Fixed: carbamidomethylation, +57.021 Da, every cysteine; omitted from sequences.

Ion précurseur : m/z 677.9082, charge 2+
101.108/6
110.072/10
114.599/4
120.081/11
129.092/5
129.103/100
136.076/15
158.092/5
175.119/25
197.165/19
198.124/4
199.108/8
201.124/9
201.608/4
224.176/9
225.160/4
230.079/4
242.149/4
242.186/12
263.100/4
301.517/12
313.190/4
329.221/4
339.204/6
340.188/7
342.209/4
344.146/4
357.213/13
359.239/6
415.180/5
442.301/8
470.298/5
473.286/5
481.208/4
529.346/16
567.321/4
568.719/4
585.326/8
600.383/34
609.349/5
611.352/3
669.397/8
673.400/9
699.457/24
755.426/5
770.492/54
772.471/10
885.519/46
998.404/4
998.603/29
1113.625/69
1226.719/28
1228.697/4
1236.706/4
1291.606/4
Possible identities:
1. KLDLDAVAGILAR (prob. 99%)
PTMs: none
Elemental formula: C60H107N17O18
Monoisotopic mass: 1353.7980 Da
Intensity explained: 63%
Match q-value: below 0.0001
Observed mass: 1353.802 Da
Order not fixed by the main ion series: G9-I10, L11-A12
Annotated peaks:
mz,ion
175.119,y1
359.239,y3
529.346,y5
600.383,y6
699.457,y7
770.492,y8
885.519,y9
998.603,y10
1113.625,y11
1226.719,y12
242.186,b2
357.213,b3
470.298,b4
585.326,b5
755.426,b7
158.092,y1-NH3
342.209,y3-NH3
224.176,b2-H2O
225.160,b2-NH3
339.204,b3-H2O
340.188,b3-NH3
567.321,b5-H2O
101.108,a1
329.221,a3
442.301,a4
669.397,precursor-NH3^2
242.149,internal-AVA
344.146,internal-DLD
415.180,internal-DLDA

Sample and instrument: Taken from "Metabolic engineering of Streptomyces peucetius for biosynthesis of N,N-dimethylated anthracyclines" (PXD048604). Organism of origin: Streptomyces peucetius subsp. caesius. Proteins were proteolysed with trypsin. Tandem mass spectra were obtained on Q Exactive HF by means of HCD fragmentation.